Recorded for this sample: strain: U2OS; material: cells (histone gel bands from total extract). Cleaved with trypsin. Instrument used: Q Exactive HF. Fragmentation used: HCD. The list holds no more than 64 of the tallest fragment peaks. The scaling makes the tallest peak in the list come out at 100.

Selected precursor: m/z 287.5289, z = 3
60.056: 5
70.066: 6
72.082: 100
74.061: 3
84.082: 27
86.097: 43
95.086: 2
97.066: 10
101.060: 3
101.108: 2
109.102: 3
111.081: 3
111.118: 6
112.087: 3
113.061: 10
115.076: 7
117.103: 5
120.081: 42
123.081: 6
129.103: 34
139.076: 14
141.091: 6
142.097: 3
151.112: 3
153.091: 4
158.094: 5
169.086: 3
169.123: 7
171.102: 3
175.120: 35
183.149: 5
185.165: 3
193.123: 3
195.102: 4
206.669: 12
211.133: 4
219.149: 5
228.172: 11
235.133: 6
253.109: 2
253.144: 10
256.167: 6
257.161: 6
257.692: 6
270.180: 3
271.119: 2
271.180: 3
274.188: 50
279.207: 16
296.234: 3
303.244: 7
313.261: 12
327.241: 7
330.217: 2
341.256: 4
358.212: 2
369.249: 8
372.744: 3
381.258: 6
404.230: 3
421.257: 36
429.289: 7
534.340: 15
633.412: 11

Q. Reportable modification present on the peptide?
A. No, none.

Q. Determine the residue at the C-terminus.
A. Arginine [R].

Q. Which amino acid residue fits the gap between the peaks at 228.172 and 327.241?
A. Observed 99.069, residue mass 99.068, matched to valine (V).

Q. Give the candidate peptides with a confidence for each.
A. VKVLFVR (prob. 0.99)

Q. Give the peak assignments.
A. 72.082 is imm. V; 84.082 is imm. K-NH3; 86.097 is imm. L/I; 101.108 is imm. K; 112.087 is imm. R-NH3; 120.081 is imm. F; 158.094 is y1-NH3; 175.120 is y1; 211.133 is y3(2+); 228.172 is b2; 257.161 is y2-NH3; 274.188 is y2; 327.241 is b3; 341.256 is internal KVL; 372.744 is y6-NH3(2+); 381.258 is y6(2+); 404.230 is y3-NH3; 421.257 is y3; 534.340 is y4; 633.412 is y5